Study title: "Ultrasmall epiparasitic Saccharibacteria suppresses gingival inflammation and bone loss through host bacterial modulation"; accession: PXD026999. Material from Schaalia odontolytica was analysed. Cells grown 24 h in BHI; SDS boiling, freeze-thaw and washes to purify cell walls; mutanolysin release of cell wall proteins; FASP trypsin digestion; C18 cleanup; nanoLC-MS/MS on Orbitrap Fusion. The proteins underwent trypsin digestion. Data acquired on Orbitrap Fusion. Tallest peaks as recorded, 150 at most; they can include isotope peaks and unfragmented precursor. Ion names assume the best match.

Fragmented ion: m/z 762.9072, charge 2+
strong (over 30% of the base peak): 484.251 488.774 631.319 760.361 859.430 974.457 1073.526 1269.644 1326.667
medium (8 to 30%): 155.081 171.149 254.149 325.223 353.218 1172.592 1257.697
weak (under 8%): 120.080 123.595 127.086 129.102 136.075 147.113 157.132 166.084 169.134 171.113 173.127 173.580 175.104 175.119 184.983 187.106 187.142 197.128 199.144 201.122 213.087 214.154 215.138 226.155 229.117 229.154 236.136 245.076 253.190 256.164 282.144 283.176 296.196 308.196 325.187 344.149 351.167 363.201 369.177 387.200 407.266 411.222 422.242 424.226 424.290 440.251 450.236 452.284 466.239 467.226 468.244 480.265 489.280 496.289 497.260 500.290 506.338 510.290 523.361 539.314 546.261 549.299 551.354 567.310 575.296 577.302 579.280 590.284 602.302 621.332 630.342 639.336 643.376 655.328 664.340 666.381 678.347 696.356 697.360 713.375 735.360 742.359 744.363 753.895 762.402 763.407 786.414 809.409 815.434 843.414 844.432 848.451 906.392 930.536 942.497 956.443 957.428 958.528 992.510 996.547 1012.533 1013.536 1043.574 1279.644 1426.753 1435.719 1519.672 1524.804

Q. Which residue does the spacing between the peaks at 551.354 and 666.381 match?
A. The spacing comes out at 115.027. That corresponds to aspartate (D), residue mass 115.027.

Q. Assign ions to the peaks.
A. 120.080 = imm. F, 127.086 = int. GP-CO, 155.081 = int. GP, 169.134 = int. PV-CO, 171.149 = a2, 175.119 = y1, 197.128 = int. PV, 199.144 = b2, 201.122 = int. VE-CO, 213.087 = int. PD, 229.117 = int. VE, 254.149 = int. VGP, 256.164 = b3, 296.196 = int. PVV, 325.223 = a4, 353.218 = b4, 387.200 = y3, 411.222 = int. PVVD, 424.290 = a5, 452.284 = b5, 466.239 = y4-H2O, 467.226 = y4-NH3, 484.251 = y4, 510.290 = int. PVVDV, 523.361 = a6, 551.354 = b6, 631.319 = y5, 639.336 = int. PVVDVE, 655.328 = y12-NH3 2+, 666.381 = b7, 713.375 = y13 2+, 753.895 = prec-H2O 2+, 760.361 = y6, 859.430 = y7, 956.443 = y8-H2O, 957.428 = y8-NH3, 974.457 = y8, 1073.526 = y9, 1172.592 = y10, 1269.644 = y11, 1326.667 = y12, 1524.804 = prec

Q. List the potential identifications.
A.
  VVGPVVDVEFPPDR | 0.99